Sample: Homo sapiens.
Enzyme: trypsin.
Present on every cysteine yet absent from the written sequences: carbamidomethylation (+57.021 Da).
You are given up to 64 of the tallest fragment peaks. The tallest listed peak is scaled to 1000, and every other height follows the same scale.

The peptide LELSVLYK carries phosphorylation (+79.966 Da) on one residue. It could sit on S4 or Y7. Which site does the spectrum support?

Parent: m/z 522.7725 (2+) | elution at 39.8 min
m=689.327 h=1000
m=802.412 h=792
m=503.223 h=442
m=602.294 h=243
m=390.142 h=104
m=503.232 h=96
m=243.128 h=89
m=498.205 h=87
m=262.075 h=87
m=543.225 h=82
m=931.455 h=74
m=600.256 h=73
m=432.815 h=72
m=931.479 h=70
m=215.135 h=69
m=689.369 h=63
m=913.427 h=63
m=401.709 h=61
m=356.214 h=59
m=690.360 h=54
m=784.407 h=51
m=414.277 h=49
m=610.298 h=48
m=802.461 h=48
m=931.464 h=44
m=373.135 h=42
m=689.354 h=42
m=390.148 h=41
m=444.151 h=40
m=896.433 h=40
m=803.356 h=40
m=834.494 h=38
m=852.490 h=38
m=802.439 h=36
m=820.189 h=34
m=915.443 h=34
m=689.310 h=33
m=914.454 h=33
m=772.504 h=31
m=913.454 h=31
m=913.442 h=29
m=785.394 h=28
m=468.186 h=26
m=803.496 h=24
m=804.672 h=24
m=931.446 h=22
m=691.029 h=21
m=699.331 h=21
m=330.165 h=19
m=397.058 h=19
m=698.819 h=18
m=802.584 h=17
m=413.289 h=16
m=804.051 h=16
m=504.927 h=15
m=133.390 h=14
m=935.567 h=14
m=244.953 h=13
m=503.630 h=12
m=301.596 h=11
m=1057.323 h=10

The ions y2 at 390.142, y3 at 503.223 and y4 at 602.294 fit Y7 and not S4. The modified site is Y7, giving LELSVLY[+79.9663]K.

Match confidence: secure, 99%
Assigned peaks:
| m/z | ion |
|---|---|
| 330.165 | internal ELS |
| 356.214 | b3 |
| 390.142 | y2 |
| 401.709 | y6^2 |
| 503.223 | y3 |
| 543.225 | internal SVLY[+79.9663] |
| 602.294 | y4 |
| 689.327 | y5 |
| 784.407 | y6-H2O |
| 802.412 | y6 |
| 913.442 | y7-H2O |
| 931.455 | y7 |